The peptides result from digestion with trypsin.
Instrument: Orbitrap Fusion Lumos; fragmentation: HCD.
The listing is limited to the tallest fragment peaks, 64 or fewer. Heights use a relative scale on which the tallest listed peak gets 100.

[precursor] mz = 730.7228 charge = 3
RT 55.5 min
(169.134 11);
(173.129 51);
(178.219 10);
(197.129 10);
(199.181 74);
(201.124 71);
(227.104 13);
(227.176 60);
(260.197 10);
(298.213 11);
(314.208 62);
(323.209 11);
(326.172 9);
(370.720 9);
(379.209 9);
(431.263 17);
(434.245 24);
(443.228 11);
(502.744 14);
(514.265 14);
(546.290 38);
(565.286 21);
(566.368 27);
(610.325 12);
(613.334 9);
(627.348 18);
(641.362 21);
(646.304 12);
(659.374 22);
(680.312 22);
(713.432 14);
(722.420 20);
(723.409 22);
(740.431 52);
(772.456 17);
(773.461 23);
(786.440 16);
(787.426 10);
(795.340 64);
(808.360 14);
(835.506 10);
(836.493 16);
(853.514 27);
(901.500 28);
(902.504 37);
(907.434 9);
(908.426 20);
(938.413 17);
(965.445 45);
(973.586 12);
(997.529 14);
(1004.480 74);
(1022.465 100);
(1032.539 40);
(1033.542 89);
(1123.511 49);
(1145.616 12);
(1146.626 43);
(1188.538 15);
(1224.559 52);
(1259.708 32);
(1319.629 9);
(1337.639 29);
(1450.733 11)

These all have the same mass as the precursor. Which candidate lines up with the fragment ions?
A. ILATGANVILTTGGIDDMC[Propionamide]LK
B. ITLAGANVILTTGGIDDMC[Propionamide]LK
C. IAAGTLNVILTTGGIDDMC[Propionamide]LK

A fits best. b and y ions that find a matching peak: 17 for A, 15 for B and 15 for C.

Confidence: 0.90
Labelled peaks:
1022.465: y9
199.181: a2
795.340: y6
227.176: b2
740.431: b8
1224.559: y11
1123.511: y10
965.445: y8
1337.639: y12
853.514: b9
434.245: y3
680.312: y5
723.409: b8-NH3
565.286: y4
641.362: b7
722.420: b8-H2O
908.426: y7
836.493: b9-NH3
298.213: b3
1450.733: y13
835.506: b9-H2O
260.197: y2
1319.629: y12-H2O